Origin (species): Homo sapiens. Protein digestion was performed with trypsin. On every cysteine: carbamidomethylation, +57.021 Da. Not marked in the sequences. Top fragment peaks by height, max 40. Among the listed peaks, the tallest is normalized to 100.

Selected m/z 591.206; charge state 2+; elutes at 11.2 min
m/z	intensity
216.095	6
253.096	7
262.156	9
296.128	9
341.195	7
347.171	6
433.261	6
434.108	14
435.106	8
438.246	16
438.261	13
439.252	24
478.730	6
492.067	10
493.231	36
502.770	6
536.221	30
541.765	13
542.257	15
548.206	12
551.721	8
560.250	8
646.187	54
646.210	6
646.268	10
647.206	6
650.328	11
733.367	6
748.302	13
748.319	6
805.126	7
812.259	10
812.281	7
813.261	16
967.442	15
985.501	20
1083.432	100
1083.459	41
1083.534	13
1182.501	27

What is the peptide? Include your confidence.
HDT[+79.9663]PDPS[+79.9663]PR, probability 0.99

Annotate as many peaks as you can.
{"b_5": 646.187, "y_4": 536.221, "y_4-H3PO4": 438.246, "b_3": 434.108, "y_6": 748.302, "b_5-H3PO4": 548.206, "y_6-H3PO4": 650.328, "b_7-H3PO4": 812.259, "y_3-H3PO4": 341.195, "b_2": 253.096}